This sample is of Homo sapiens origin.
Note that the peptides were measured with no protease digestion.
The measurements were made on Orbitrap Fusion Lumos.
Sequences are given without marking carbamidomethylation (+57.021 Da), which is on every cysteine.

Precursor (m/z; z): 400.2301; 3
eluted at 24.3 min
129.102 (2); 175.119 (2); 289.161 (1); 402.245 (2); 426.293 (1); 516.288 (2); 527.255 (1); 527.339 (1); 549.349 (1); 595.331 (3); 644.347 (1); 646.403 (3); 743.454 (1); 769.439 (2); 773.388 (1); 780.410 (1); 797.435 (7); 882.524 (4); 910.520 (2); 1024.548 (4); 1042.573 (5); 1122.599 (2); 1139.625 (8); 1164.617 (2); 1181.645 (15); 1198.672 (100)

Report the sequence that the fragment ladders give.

The precursor ion at m/z 400.2301 carries charge 3+, so its neutral mass is 1197.668 Da.

Stepping through the y ions from the C-terminus, beginning from water plus a proton (19.018):
y1 175.119: +156.101 = R
y2 289.161: +114.042 = N
y3 402.245: +113.084 = L/I
y4 516.288: +114.043 = N
y ion 644.347: +128.059 = perhaps Q, or A + G (order unknown)
y ion 773.388: +129.041 = E
y ion 1042.573: +269.185 = perhaps L/I + R (order unknown)
Delta mass, final y ion to intact peptide (MH+): 156.10 = R

b ladder (N-terminus first), start = proton (1.007):
b ion 426.293: +425.286 = residues not identified by this step
b ion 797.435: +371.142 = residues not identified by this step
b ion 910.520: +113.085 = L/I
What is left from the last b ion to MH+ less water: 270.15 = perhaps N + R (order unknown)

These singly charged ions give only part of the sequence: R{269.185}E{128.059}NLNR. L stands for leucine or isoleucine, which have the same mass.

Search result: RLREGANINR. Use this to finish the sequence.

269.185 = LR (calculated 269.185)
128.059 = GA (calculated 128.059)
Its calculated mass is 1197.669 Da, and the precursor gives 1197.668.

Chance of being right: 99%
Annotated peaks: 175.119: y1; 289.161: y2; 402.245: y3; 516.288: y4; 644.347: y6; 773.388: y7; 1042.573: y9; 426.293: b3; 797.435: b7; 910.520: b8; 595.331: b5-NH3; 780.410: b7-NH3; 769.439: a7; 882.524: a8; 1198.672: precursor